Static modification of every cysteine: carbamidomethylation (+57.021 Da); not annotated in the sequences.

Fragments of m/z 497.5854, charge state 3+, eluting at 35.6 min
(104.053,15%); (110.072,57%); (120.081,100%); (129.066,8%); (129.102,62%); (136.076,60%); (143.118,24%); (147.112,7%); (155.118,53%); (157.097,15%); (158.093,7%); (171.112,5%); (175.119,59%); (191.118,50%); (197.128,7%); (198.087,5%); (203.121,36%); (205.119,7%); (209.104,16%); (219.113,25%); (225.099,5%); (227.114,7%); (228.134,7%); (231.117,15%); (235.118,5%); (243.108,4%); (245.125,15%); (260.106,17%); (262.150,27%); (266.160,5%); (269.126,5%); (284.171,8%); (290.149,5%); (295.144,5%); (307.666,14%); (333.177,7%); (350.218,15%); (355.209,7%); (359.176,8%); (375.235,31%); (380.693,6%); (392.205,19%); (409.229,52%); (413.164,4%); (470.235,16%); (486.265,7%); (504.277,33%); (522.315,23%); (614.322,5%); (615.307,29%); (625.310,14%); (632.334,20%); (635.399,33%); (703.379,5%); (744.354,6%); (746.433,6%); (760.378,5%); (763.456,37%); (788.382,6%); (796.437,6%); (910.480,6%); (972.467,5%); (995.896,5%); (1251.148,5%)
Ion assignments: M immonium 104.05; H immonium 110.07; Y immonium 136.08; y1-NH3 158.09; y1 175.12; y2-NH3 245.13; y2 262.15; y5-H2O++ 307.67; b3 350.22; y3 375.24; y4-H2O 486.27; y4 504.28; y5-H2O 614.32; b11++ 615.31; b6 625.31; y5 632.33; y6 703.38; a7 760.38; b7 788.38
Match: VLHSMGYAQELSR
Estimated confidence: 0.99
Modifications: none | Formula: C64H103N19O20S | Cleavages seen: 8 of 12 | Measured neutral mass: 1489.734 Da | Order not fixed by the main ion series: V1-H3, S4-G6

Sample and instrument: Organism: Hyphomicrobium sp. MC8b. Experimental condition: strain: MC8b; material: cells; medium: mineral minimal medium; time: exponential phase; genome: PRJEB40967. Digestion of the proteins employed trypsin. Which instrument? Q Exactive HF.